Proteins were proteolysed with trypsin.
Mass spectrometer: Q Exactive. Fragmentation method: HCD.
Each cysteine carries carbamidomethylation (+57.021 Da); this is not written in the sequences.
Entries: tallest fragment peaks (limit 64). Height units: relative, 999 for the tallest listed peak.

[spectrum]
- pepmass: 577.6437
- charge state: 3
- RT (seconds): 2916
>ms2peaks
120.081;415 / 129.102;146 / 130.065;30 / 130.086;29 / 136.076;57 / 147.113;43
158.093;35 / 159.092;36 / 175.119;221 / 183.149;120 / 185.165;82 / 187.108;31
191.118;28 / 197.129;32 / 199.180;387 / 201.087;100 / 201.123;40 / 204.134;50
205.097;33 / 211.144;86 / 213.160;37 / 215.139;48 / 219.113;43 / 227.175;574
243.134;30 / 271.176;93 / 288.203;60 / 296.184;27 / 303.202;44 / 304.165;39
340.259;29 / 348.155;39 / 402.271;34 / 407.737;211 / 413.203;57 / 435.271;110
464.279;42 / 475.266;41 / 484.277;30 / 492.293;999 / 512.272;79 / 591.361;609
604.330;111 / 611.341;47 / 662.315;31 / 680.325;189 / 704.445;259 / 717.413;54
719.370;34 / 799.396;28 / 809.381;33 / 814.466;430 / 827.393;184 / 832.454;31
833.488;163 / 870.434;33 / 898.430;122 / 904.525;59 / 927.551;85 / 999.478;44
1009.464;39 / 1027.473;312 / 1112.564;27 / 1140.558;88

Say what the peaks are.
ion	m/z
y1 +R	175.12
y2 +I	288.20
y3 +F	435.27
y4 +G	492.29
y5 +V	591.36
y5^2	296.18
y6 +L	704.45
y7 +E	833.49
y8 +A	904.53
b6	680.33
b7 +F	827.39
b8 +A	898.43
b9 +E	1027.47
b10 +L	1140.56
y1-17	158.09
y2-17	271.18
y4-17	475.27
b6-18	662.32
b7-18	809.38
b9-18	1009.46
a7	799.40
a8	870.43
a9	999.48
a10	1112.56
internal-LV-28	185.17
internal-FA-28	191.12
internal-AE	201.09
internal-GF	205.10
internal-LV	213.16
internal-EL-28	215.14
internal-FA	219.11
internal-EL	243.13
internal-VGF	304.17
internal-EFA	348.16
imm F	120.08
imm Y	136.08

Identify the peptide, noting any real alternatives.
- KYTTGEFAELVGFIR [very high, 99%]

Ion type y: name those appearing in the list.
y1, y2, y3, y4, y5, y6, y7 and y8.

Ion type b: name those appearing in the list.
b6, b7, b8, b9 and b10.